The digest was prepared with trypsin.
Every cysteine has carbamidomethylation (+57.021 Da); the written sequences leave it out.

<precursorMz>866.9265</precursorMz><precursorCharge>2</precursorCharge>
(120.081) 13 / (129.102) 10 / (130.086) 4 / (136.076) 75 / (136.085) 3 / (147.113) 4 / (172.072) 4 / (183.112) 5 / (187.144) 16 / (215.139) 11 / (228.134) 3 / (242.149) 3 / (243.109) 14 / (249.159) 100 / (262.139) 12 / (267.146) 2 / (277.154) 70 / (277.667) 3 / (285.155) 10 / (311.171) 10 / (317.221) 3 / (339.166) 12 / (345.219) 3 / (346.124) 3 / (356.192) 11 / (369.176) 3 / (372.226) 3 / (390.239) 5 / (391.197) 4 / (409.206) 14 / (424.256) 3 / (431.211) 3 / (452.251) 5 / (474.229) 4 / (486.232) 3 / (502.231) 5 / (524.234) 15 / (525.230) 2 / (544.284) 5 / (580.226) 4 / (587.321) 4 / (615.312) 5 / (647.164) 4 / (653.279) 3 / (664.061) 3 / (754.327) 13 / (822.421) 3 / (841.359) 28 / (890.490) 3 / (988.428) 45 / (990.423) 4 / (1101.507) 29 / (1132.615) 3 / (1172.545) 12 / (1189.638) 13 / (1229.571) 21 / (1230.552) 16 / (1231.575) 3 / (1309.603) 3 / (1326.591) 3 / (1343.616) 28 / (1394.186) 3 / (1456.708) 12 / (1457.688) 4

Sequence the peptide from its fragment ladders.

The precursor m/z of 866.9265 at charge 2+ translates to a neutral mass of 1731.838 Da.

y series from the C-terminal end, starting value H2O + H+ (19.018):
y1 147.113: +128.095 = K
y2 262.139: +115.026 = D
y3 409.206: +147.067 = F
y4 524.234: +115.028 = D
y5 653.279: +129.045 = E
y6 754.327: +101.048 = T
y7 841.359: +87.032 = S
y8 988.428: +147.069 = F
y9 1101.507: +113.079 = L/I
y10 1172.545: +71.038 = A
y11 1229.571: +57.026 = G
y12 1343.616: +114.045 = N
y13 1456.708: +113.092 = L/I
Subtracting the last y ion from MH+: 276.14 = tentatively L/I + Y, order unknown

b-ion series, N-terminus onward, starting at 1.007 (a proton):
b2 277.154: +276.147 = tentatively L/I + Y, order unknown
b3 390.239: +113.085 = L/I

Putting the steps together: [276.147 Da]LNGALFSTEDFDK. This is not a full sequence. Mass does not tell L from I, so L stands for either.

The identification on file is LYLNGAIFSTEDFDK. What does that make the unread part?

276.147 = LY (calculated 276.147)
Its calculated mass is 1731.836 Da, and the precursor gives 1731.838.

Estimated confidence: 99%
What each peak is: 249.159 a2; 136.076 imm Y; 277.154 b2; 988.428 y8; 1101.507 y9; 841.359 y7; 1343.616 y12; 1229.571 y11; 524.234 y4; 409.206 y3; 243.109 internal-NGA; 754.327 y6; 120.081 imm F; 262.139 y2; 1172.545 y10; 1456.708 y13; 356.192 internal-LNGA; 129.102 y1-H2O; 285.155 internal-LNG; 544.284 b5-NH3; 390.239 b3; 615.312 b6-NH3; 391.197 y3-H2O; 172.072 internal-NG; 130.086 y1-NH3; 147.113 y1; 653.279 y5; 228.134 internal-LN; 1326.591 y12-NH3; 242.149 internal-GAI; 372.226 b3-H2O; 346.124 internal-TED
Probably co-isolated: TLESLGLEVDTTIVDK/2 at m/z 866.96, with 215.139 b2; 431.211 b4; 890.490 y8; 1132.615 y10; 1189.638 y11